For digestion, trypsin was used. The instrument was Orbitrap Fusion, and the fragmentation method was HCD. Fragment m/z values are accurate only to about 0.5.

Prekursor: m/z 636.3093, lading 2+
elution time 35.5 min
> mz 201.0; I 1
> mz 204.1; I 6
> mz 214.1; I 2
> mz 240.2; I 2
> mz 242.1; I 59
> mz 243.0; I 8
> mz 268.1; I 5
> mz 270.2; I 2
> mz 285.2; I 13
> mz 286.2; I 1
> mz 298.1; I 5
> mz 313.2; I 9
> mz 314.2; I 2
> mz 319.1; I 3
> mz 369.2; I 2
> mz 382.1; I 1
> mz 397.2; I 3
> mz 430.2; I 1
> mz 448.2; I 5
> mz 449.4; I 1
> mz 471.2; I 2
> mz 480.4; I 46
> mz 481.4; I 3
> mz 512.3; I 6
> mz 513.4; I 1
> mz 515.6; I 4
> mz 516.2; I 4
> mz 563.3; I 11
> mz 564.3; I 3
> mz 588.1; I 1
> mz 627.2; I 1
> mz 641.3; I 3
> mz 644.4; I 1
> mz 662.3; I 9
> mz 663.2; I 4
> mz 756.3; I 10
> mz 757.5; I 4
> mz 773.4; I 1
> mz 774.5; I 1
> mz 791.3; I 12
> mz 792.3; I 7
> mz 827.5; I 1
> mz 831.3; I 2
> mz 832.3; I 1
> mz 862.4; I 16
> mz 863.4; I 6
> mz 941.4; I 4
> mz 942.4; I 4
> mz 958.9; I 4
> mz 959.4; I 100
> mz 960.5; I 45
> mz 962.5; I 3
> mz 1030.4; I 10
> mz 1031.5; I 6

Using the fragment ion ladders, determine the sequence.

Taking the precursor at m/z 636.3093 with its charge of 2+, we get a neutral mass of 1270.604 Da.

y ions, from the C-terminus, starting at water plus a proton (19.018):
y2 204.1: +185.1 = a gap consistent with A + N, or G + K/Q
y3 319.1: +115.0 = D
y4 448.2: +129.1 = E
y5 563.3: +115.1 = D
y6 662.3: +99.0 = V
y7 791.3: +129.0 = E
y8 862.4: +71.1 = A
y9 959.4: +97.0 = P
y10 1030.4: +71.0 = A
Delta mass, final y ion to intact peptide (MH+): 241.2 = a gap consistent with K/Q + L/I

b series (read from the N-terminus; start 1.007, a proton):
b ion 242.1: +241.1 = a gap consistent with K/Q + L/I
b ion 313.2: +71.1 = A

Together the steps give [241.1]APAEVDED[185.1], with each open stretch written as its mass.

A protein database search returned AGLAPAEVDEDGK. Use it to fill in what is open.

241.1 = AGL (calculated 241.143)
185.1 = GK (calculated 185.116)
The peptide's calculated mass is 1270.604 Da.

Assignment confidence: 99%
Labelled peaks:
y2 204.1
y3 319.1
y4 448.2
y5 563.3
y6 662.3
y7 791.3
y8 862.4
y9 959.4
y9(2+) 480.4
y10 1030.4
b3 242.1
b4 313.2
y9-H2O 941.4
y9-NH3 942.4
a4 285.2
y4 iso1 449.4
y5 iso1 564.3
y6 iso1 663.2
y7 iso1 792.3
y8 iso1 863.4
y9 iso1 960.5
y10 iso1 1031.5